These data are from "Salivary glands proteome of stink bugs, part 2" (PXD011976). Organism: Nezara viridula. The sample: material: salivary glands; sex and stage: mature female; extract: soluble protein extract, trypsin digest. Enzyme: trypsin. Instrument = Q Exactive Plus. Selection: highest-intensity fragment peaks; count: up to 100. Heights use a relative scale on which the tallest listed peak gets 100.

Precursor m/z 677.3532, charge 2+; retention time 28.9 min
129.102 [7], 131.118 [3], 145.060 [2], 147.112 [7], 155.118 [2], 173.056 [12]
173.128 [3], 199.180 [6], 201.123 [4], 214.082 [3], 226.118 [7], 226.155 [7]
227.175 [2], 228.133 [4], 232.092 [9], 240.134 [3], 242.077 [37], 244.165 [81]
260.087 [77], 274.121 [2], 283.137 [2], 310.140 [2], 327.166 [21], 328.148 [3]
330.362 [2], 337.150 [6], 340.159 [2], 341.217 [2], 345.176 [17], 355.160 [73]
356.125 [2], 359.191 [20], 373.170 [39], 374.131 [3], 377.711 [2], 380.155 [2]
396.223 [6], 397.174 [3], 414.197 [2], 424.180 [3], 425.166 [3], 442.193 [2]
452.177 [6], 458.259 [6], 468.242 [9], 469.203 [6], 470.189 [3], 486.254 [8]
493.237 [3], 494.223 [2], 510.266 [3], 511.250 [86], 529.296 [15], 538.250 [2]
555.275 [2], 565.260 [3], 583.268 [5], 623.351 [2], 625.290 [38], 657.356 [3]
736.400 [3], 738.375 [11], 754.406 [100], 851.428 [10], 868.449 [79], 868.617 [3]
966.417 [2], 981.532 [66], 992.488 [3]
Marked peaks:
- y1-H2O, 129.102
- a2, 145.060
- y1, 147.112
- b2, 173.056
- int SI-CO, 173.128
- int II-CO, 199.180
- int SI, 201.123
- int PQ, 226.118
- y2-H2O, 226.155
- int II, 227.175
- int IN, 228.133
- a3, 232.092
- b3-H2O, 242.077
- y2, 244.165
- b3, 260.087
- int PQG, 283.137
- int NPQ, 340.159
- int IIN, 341.217
- a4, 345.176
- b4-H2O, 355.160
- y3, 359.191
- b4, 373.170
- y7++, 377.711
- int PQGI, 396.223
- int QGID, 414.197
- a5, 458.259
- b5-H2O, 468.242
- b5, 486.254
- int PQGID, 511.250
- y5, 529.296
- b6-NH3, 583.268
- y6, 657.356
- y7-H2O, 736.400
- y7, 754.406
- y8-NH3, 851.428
- y8, 868.449
- y9, 981.532
Best match: DGSIINPQGIDPK, probability 99%
Modified residues: none; Explained intensity: 84%; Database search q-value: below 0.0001; From protein: glutamate dehydrogenase [NAD(P)(+)] (NEZAVI_LOCUS13848, A0A9P0HQ11); Protein's organism: Nezara viridula; Stretches of unproven order: D1-G2, G9-I10